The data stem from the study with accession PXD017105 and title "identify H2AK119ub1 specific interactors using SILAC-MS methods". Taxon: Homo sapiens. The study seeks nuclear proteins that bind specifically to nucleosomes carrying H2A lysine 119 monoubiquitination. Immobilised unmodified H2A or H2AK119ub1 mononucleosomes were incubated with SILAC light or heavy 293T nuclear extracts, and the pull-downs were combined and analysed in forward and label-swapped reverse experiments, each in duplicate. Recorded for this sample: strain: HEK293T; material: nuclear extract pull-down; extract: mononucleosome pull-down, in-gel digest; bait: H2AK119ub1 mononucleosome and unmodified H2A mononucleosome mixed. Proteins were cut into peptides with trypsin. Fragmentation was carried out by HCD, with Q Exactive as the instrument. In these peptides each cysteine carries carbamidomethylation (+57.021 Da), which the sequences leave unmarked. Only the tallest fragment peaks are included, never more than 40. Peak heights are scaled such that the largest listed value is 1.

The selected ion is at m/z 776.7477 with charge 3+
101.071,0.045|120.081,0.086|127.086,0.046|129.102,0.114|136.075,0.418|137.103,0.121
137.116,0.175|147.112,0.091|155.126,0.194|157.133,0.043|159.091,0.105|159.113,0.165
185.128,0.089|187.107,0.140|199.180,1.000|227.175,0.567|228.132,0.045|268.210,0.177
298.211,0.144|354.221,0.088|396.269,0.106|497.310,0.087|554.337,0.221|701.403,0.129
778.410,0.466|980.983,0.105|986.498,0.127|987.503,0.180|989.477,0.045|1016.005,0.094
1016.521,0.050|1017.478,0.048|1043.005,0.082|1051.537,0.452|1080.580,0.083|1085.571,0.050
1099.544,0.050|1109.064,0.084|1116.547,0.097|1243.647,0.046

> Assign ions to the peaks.
ion	m/z
y1 +K[+8.0142]	155.126
y2 +L	268.210
y4 +GA	396.269
y5 +T	497.310
y6 +G	554.337
y7 +F	701.403
y10 +GNN	986.498
y11 +V	1085.571
y19^2+	1016.005
y20^2+ +A	1051.537
b2 +IL	227.175
b3 +A	298.211
b10	1080.580
b11 +Y	1243.647
y1-18	137.116
y20-17^2+	1043.005
y21-17^2+	1099.544
a2	199.180
int(LA-28)	157.133
int(LA)	185.128
Imm-F	120.081
Imm-Y	136.075

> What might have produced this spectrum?
ILAAETDR[+10.0083]LSYVGNNFGTGALK[+8.0142]
Estimated confidence: 99%

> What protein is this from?
DNA-directed RNA polymerase I subunit RPA49 (POLR1E, Q9GZS1), residues 59 to 80.

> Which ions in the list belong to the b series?
b2, b3, b10 and b11.